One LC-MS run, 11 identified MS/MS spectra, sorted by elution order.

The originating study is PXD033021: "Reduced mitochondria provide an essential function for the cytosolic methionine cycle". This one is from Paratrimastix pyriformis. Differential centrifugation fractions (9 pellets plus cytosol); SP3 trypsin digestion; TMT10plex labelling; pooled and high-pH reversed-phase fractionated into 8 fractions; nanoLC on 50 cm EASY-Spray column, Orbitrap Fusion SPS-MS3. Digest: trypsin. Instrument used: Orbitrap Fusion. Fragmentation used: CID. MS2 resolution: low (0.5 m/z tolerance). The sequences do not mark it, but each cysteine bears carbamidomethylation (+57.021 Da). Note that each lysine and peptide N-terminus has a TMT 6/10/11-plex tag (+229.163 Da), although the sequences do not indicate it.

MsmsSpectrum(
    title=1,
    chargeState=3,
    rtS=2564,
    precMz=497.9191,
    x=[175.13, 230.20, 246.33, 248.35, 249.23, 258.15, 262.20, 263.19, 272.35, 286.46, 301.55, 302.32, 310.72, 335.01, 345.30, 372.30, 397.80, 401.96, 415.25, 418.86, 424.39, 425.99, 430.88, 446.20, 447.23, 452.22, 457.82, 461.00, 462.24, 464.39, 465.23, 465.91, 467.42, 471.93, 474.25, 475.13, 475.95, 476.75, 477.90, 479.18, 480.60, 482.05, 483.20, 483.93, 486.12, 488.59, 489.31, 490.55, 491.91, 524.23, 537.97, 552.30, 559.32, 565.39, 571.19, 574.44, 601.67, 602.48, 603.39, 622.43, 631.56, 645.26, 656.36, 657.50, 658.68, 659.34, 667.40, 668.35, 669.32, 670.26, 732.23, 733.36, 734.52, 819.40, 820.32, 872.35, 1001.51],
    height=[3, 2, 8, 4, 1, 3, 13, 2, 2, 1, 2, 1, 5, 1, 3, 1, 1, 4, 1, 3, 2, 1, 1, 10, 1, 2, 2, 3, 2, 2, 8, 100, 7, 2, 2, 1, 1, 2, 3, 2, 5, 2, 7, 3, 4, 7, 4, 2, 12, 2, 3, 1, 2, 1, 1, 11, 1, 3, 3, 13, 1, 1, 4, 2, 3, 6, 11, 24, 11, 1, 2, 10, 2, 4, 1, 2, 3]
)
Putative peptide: DTPLSEECRR
ID confidence: 0.99
Modified residues: only the fixed ones; Chemical formula: C57[13C]4H103N18[15N]O22S
What each peak is: y1 175.13, y4²⁺ 310.72, b1 345.30, y6²⁺ 418.86, b2 446.20, b2 iso1 447.23, y3-NH3 474.25, precursor-H2O³⁺ 491.91, y9²⁺ 574.44, b4 656.36, b4 iso1 657.50, b9²⁺ 659.34, b7 1001.51

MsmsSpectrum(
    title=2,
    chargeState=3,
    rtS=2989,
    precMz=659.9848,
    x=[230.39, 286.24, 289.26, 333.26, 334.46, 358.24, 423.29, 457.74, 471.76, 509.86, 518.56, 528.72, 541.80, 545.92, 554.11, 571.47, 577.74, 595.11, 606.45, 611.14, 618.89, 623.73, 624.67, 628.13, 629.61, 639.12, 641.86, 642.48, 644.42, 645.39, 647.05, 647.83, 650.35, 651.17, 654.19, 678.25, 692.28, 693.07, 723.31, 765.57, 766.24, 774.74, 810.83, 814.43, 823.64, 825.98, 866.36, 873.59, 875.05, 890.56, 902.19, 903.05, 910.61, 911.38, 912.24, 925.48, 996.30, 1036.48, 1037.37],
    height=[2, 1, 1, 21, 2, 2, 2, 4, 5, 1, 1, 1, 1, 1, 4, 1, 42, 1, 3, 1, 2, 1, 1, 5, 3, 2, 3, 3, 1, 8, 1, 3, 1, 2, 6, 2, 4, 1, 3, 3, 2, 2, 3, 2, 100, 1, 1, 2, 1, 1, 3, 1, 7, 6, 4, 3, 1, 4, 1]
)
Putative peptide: QGRPCNPDTGAFDTGR
ID confidence: 0.99
Modified residues: only the fixed ones; Chemical formula: C78[13C]4H129N26[15N]O28S
What each peak is: y3 333.26, b6²⁺ 471.76, b8²⁺ 577.74, precursor-H2O³⁺ 654.19, b11²⁺ 692.28, y7 723.31, y15²⁺ 810.83, b13²⁺ 823.64, b6-NH3 925.48, y10 1036.48, y10 iso1 1037.37

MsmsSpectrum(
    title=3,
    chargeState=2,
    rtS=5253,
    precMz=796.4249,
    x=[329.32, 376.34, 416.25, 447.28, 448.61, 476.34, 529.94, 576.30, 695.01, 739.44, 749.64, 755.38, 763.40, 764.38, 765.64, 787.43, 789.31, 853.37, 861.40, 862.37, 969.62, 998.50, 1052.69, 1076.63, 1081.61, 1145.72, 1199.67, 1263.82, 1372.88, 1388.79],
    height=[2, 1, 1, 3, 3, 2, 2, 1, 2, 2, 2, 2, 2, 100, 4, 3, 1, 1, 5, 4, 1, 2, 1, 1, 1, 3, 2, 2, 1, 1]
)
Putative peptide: VFM[+15.9949]TEYEAK
ID confidence: 0.90
Modified residues: oxidation on M3; Chemical formula: C67[13C]8H116N12[15N]2O21S
What each peak is: y1 376.34, y2 447.28, a2 448.61, y4 739.44, precursor-H2O²⁺ 787.43, b7 1145.72, b8-NH3 1199.67, y8 1263.82

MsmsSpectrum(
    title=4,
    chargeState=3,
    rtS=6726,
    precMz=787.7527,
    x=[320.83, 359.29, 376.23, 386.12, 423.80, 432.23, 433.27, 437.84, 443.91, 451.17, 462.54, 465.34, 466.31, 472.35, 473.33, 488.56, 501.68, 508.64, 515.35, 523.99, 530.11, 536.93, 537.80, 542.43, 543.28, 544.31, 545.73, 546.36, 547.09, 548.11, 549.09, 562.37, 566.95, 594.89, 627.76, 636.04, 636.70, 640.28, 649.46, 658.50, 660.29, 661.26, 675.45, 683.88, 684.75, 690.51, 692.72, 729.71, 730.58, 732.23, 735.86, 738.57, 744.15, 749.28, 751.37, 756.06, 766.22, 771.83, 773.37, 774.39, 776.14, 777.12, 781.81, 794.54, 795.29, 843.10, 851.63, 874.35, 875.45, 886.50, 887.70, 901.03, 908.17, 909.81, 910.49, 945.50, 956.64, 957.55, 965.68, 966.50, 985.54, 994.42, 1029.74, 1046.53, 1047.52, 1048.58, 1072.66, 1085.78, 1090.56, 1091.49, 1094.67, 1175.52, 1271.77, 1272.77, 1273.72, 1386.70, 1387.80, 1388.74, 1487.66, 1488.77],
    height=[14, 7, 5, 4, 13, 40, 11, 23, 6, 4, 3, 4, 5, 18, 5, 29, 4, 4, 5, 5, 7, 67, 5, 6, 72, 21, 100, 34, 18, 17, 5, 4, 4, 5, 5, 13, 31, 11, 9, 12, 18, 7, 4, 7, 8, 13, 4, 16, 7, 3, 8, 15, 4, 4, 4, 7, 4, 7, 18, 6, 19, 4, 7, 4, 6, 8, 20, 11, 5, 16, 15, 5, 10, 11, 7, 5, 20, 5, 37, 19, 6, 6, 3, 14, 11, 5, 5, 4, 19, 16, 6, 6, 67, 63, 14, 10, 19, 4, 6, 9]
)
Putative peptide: ELAPPHTDPQCLLLDGVTR
ID confidence: 0.99
Modified residues: only the fixed ones; Chemical formula: C100[13C]4H170N27[15N]O32S
What each peak is: b4²⁺ 320.83, b1 359.29, y4 432.23, y4 iso1 433.27, b6²⁺ 437.84, b2 472.35, b2 iso1 473.33, b7²⁺ 488.56, y9²⁺ 523.99, b3 543.28, b3 iso1 544.31, b8²⁺ 545.73, y11²⁺ 636.70, b4 640.28, b10-H2O²⁺ 649.46, b10²⁺ 658.50, y6 660.29, y6 iso1 661.26, y13-NH3²⁺ or y13-H2O²⁺ 735.86, b11²⁺ 738.57, y7 773.37, y7 iso1 774.39, b13²⁺ 851.63, b6 874.35, b6 iso1 875.45, y8 886.50, b14²⁺ 908.17, y16²⁺ 909.81, y17²⁺ 945.50, b15-H2O²⁺ 956.64, b15²⁺ 965.68, y9 1046.53, y9 iso1 1047.52, b8 1090.56, b8 iso1 1091.49, y11 1271.77, y11 iso1 1272.77, y12 1386.70, y13 1487.66

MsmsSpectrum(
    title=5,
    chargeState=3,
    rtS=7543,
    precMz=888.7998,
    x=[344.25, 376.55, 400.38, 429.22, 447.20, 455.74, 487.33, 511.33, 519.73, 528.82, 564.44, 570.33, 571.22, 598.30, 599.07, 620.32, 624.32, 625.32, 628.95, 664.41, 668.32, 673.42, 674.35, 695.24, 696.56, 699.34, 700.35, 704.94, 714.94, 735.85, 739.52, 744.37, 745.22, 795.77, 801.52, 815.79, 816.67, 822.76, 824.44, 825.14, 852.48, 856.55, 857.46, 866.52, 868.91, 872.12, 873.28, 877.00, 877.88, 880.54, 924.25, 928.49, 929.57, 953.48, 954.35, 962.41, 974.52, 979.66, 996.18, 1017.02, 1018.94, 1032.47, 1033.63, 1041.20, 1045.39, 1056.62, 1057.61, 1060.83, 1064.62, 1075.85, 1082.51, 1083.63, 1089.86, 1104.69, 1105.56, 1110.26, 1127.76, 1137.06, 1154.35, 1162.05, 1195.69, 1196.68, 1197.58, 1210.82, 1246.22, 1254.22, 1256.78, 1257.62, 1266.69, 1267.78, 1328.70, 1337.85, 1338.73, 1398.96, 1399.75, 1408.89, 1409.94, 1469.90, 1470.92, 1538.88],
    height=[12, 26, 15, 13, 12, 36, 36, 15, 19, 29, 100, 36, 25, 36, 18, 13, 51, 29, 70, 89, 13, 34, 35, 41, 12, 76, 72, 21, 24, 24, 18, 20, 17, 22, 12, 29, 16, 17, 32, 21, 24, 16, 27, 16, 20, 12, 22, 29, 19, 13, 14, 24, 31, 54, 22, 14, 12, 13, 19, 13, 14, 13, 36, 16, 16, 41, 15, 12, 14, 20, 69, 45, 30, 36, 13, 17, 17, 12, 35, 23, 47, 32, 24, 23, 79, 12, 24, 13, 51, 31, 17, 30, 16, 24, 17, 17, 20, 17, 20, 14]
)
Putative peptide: NLLETQQAEAAALEEEAHQLAR
ID confidence: 0.99
Modified residues: only the fixed ones; Chemical formula: C110[13C]4H187N32[15N]O40
What each peak is: b1 344.25, a2 429.22, y4 487.33, b3 570.33, y10²⁺ 598.30, y5 624.32, y6 695.24, b4 or y19³⁺ 699.34, y13²⁺ 704.94, b12²⁺ 735.85, y7 824.44, b14²⁺ 856.55, y16²⁺ 868.91, b6 928.49, y8 953.48, y8 iso1 954.35, b7 1056.62, b7 iso1 1057.61, y9 1082.51, y9 iso1 1083.63, b18²⁺ 1089.86, y20²⁺ 1104.69, b8 1127.76, y10 1195.69, y10 iso1 1196.68, b9 1256.78, b9 iso1 1257.62, y11 1266.69, y11 iso1 1267.78

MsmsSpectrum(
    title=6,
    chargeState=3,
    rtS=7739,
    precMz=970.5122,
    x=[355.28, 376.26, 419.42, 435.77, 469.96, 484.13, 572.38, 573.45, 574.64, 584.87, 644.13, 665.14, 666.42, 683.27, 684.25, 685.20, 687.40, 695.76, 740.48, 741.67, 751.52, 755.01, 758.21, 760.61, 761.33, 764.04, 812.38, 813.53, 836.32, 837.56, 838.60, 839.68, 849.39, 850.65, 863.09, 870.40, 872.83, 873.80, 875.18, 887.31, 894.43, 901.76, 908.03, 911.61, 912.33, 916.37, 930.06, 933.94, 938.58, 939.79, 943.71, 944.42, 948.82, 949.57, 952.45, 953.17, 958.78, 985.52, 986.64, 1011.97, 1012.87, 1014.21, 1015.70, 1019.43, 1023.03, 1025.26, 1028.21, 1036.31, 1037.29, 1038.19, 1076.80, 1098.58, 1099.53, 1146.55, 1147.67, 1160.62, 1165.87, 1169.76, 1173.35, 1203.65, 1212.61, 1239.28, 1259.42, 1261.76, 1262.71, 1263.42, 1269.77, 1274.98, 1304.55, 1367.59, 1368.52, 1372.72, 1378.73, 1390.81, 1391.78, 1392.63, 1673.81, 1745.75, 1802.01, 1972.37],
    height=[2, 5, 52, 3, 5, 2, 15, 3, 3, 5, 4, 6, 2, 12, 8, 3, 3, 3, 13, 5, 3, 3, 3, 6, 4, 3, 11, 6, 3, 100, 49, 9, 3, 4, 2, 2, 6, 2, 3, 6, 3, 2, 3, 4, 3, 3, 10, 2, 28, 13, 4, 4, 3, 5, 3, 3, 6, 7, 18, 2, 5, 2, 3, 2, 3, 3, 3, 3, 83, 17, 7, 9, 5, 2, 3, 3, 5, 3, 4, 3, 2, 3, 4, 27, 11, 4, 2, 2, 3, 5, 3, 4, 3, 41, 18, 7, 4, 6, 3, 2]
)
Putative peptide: VEPDAEDLYEPDAAGGLTPPAPVK
ID confidence: 0.99
Modified residues: only the fixed ones; Chemical formula: C125[13C]8H207N27[15N]2O43
What each peak is: y1 376.26, y6²⁺ 419.42, y3 572.38, y3 iso1 573.45, y5 740.48, y5 iso1 741.67, y14²⁺ 760.61, y6 837.56, y6 iso1 838.60, b6 870.40, b16²⁺ 930.06, y7 938.58, b7 985.52, b17²⁺ 986.64, b18²⁺ 1037.29, b8 1098.58, b8 iso1 1099.53, y10 1165.87, b9 1261.76, b9 iso1 1262.71, b10-H2O 1372.72, b10 1390.81, b10 iso1 1391.78, b13 1673.81

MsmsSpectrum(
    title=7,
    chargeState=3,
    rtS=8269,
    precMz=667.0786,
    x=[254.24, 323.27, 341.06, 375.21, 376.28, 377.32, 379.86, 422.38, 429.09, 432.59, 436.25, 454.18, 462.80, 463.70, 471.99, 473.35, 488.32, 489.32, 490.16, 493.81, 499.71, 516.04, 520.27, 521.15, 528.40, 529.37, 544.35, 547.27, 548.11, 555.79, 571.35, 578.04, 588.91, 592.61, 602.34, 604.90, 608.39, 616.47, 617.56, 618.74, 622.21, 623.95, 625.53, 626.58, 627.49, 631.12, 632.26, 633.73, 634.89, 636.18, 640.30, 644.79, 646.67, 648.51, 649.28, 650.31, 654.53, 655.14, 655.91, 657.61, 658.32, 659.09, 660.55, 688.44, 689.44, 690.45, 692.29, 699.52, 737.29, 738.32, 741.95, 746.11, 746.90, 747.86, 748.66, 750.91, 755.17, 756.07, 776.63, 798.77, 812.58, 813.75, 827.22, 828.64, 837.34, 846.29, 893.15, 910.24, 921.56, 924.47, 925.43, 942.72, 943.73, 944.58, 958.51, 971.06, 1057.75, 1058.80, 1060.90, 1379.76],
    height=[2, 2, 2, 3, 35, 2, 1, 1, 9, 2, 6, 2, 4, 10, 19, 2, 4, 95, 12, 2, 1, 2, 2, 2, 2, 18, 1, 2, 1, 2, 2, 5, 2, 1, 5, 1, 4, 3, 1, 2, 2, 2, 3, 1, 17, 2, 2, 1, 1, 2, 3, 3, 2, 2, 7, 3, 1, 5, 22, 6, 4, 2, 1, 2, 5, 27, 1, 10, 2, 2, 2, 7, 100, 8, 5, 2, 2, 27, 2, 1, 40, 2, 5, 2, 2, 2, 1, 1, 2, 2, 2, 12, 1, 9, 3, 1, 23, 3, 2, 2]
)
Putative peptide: SNLIGTELPVGSLIK
ID confidence: 0.99
Modified residues: only the fixed ones; Chemical formula: C85[13C]8H161N19[15N]2O26
What each peak is: y1 376.28, y1 iso1 377.32, b7-H2O²⁺ or y7-NH3²⁺ 463.70, y7²⁺ 471.99, y2 489.32, y2 iso1 490.16, y8²⁺ 528.40, b8²⁺ 529.37, b9²⁺ 578.04, y3 602.34, b10²⁺ 627.49, b11²⁺ 655.91, b4 657.61, y4 689.44, b12-H2O²⁺ 690.45, b12²⁺ 699.52, b13-H2O²⁺ or y5 746.90, b13²⁺ 756.07, b14²⁺ 812.58, y6-NH3 828.64, y7 942.72, y7 iso1 943.73, b7 944.58, b8 1057.75, b8 iso1 1058.80

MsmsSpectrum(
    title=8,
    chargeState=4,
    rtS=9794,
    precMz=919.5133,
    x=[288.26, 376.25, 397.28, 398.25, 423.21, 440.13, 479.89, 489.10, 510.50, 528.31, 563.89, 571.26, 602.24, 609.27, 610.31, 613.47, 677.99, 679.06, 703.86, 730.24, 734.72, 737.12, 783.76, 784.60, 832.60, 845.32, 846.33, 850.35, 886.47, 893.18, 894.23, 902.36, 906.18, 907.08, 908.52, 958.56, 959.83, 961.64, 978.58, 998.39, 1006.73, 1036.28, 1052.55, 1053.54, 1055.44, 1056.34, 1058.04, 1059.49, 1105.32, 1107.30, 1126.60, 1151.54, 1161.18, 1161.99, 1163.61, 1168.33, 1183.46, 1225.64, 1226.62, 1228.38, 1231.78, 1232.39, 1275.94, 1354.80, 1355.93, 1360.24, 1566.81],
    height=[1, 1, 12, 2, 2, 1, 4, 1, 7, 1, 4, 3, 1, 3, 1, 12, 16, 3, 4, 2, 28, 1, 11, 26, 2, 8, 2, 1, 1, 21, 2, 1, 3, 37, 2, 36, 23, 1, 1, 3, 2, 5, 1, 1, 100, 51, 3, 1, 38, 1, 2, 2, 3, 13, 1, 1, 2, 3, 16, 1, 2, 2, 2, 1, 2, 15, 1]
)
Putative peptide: DGSLQDIPAVELVPGDIVEITAGDKIPADIR
ID confidence: 0.90
Modified residues: only the fixed ones; Chemical formula: C157[13C]8H274N38[15N]2O53
What each peak is: b7²⁺ 479.89, b9²⁺ 563.89, y5 571.26, b10²⁺ 613.47, b11²⁺ 677.99, y18³⁺ 703.86, b12²⁺ 734.72, b13²⁺ 783.76, b6 845.32, b6 iso1 846.33, b7 958.56, y17²⁺ 1006.73, b8 or y18²⁺ 1055.44, y20²⁺ 1161.18

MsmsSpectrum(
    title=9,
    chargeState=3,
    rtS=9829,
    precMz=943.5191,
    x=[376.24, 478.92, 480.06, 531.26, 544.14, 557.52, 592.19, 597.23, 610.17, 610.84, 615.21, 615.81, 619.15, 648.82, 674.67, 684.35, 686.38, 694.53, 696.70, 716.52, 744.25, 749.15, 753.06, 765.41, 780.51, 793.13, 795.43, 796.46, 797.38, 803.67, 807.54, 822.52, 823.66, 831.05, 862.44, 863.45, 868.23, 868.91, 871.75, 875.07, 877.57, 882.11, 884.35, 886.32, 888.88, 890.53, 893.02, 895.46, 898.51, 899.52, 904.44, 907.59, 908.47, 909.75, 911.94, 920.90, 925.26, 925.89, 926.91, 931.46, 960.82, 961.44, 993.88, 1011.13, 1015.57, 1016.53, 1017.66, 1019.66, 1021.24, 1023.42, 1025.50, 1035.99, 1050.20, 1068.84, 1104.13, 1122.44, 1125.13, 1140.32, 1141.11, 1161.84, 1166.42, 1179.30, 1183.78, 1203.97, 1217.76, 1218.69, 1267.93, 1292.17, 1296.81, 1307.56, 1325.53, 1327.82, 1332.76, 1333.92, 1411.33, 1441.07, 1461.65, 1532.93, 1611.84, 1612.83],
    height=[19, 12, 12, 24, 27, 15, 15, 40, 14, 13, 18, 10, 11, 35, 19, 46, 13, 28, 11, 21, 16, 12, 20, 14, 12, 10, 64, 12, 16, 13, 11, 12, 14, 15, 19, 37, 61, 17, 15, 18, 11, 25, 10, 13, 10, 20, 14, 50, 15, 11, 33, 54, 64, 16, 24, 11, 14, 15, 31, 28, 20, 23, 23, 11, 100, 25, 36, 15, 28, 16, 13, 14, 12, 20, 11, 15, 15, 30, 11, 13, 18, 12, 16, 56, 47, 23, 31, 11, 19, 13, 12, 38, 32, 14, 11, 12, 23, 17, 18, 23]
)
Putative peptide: VAGGTPGVFPALAEDPVILTYDQLR
ID confidence: 0.99
Modified residues: only the fixed ones; Chemical formula: C127[13C]4H207N30[15N]O38
What each peak is: y4 531.26, b12²⁺ 648.82, b13²⁺ 684.35, b14²⁺ 749.15, y6 795.43, y6 iso1 796.46, y14²⁺ 823.66, y7-H2O 890.53, b17-H2O²⁺ 895.46, b17²⁺ 904.44, y16²⁺ 907.59, y7 908.47, b9 1015.57, b9 iso1 1016.53, b19²⁺ 1017.66, y10 1217.76, y10 iso1 1218.69, b12 1296.81, b24²⁺ 1327.82, y11 1332.76, y11 iso1 1333.92, y13 1532.93, b15 1611.84

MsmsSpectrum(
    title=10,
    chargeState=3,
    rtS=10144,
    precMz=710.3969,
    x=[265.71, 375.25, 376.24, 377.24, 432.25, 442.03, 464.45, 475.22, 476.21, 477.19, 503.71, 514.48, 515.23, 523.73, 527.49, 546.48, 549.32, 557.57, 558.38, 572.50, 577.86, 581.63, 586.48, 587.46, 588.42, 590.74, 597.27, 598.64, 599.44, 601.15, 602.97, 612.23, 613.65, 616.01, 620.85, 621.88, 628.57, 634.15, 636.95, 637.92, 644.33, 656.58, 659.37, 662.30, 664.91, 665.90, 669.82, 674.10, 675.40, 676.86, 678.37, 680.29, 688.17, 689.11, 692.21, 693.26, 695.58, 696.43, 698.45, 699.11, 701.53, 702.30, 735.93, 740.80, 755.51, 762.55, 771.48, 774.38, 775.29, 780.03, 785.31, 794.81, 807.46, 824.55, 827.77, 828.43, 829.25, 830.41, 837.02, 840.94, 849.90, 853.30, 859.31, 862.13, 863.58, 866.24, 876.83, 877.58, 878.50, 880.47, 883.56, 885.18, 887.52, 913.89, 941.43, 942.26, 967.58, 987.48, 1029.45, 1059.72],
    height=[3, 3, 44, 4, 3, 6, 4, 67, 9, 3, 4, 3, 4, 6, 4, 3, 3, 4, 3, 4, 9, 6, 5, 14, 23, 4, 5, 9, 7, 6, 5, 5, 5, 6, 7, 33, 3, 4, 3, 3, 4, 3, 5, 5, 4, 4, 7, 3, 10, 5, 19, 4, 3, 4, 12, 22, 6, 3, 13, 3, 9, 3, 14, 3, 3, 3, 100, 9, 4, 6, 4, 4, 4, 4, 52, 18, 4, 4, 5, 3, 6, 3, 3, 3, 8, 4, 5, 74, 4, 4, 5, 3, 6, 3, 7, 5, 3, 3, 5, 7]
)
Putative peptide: M[+15.9949]NDIFYNVIDALVK
ID confidence: 0.99
Modified residues: oxidation on M1; Chemical formula: C92[13C]8H159N19[15N]2O27S
What each peak is: y1 376.24, y2 475.22, y2 iso1 476.21, y3 588.42, b8²⁺ 621.88, y4 659.37, b9²⁺ 678.37, b10²⁺ 735.93, b11²⁺ 771.48, y5 774.38, y5 iso1 775.29, b12²⁺ 827.77, b13²⁺ 877.58, y6 887.52, b6 1029.45

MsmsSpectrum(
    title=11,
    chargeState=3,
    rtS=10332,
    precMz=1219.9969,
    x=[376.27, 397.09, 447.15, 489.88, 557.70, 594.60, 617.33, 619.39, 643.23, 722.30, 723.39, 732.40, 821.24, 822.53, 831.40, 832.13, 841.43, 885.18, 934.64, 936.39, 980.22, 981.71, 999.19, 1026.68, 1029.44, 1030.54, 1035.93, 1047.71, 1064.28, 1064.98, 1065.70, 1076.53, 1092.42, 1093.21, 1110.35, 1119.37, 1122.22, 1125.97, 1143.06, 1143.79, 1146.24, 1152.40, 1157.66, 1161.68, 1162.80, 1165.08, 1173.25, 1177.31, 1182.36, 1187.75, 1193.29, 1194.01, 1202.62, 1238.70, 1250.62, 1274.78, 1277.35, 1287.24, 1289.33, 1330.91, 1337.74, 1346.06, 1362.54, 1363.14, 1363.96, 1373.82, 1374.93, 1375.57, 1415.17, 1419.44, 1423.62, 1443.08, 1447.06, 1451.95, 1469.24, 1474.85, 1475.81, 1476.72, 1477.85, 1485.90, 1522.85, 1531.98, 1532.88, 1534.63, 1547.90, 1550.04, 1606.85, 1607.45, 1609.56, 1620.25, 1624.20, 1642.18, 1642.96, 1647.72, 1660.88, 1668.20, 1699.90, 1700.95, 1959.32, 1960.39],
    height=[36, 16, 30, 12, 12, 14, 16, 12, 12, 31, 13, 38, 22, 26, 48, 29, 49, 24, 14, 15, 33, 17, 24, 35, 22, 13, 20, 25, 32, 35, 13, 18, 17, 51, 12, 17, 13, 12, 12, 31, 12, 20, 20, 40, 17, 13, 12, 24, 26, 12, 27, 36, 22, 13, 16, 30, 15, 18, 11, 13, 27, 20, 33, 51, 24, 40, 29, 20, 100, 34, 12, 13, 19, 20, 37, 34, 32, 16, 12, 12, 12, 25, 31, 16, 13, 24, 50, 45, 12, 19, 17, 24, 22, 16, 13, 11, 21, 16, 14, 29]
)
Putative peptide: ATSGADVPASTSVTGPAPQDATTALNLLVQFAK
ID confidence: 0.99
Modified residues: only the fixed ones; Chemical formula: C155[13C]8H267N39[15N]2O53
What each peak is: y1 376.27, y2 447.15, y3 or b11²⁺ 594.60, b5 617.33, y4 722.30, y4 iso1 723.39, b6 732.40, b7 831.40, b17-H2O²⁺ 841.43, y6 934.64, y16²⁺ 980.22, y7 1047.71, y18²⁺ 1064.28, y20²⁺ 1143.06, y8 1161.68, y8 iso1 1162.80, b11 1187.75, y9 1274.78, y10 1346.06, b27²⁺ 1363.14, b13 1373.82, b13 iso1 1374.93, b28²⁺ 1419.44, y11 1447.06, b29²⁺ 1469.24, b14 1474.85, b14 iso1 1475.81, b30²⁺ 1532.88, y12 1547.90, b32²⁺ 1642.18, b17 1699.90, b17 iso1 1700.95